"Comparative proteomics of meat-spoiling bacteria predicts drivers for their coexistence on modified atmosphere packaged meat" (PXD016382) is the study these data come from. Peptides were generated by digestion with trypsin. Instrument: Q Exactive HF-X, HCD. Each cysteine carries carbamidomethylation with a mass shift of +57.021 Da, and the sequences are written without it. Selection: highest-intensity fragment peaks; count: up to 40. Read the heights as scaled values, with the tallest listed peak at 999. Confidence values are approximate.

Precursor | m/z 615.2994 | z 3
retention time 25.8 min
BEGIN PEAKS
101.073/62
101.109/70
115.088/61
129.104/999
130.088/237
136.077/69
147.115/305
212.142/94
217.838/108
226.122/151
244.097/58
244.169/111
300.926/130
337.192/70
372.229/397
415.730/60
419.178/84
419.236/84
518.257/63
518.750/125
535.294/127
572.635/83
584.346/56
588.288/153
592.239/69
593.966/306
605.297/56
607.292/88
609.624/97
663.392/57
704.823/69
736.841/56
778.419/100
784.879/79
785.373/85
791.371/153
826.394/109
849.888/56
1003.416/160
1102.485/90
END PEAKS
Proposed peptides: {"KM(ox)SELADQM(ox)DKYPQK": "99%"}
PTMs: oxidation on M2 and oxidation on M9 | Chemical formula: C77H126N20O28S2 | Precursor error: +14.7 ppm | Explained intensity: 65% | Cleavages seen: 7 of 14 | Source protein: Phosphoglucosamine mutase (glmM, A0A1D2JTH2) | Species: Brochothrix thermosphacta
Assigned peaks: 129.104 y(1)-H2O, 372.229 y(3), 593.966 precursor-CH4SO+++, 147.115 y(1), 130.088 y(1)-NH3, 791.371 b(7), 535.294 y(4), 518.750 y(8)-NH3++, 778.419 y(6), 609.624 precursor-NH3+++, 212.142 b(2)-CH4SO, 785.373 y(13)++ iso1, 784.879 y(13)++, 101.109 a(1), 136.077 imm Y, 518.257 y(8)-H2O++, 101.073 imm Q, 663.392 y(5), 849.888 y(14)-NH3++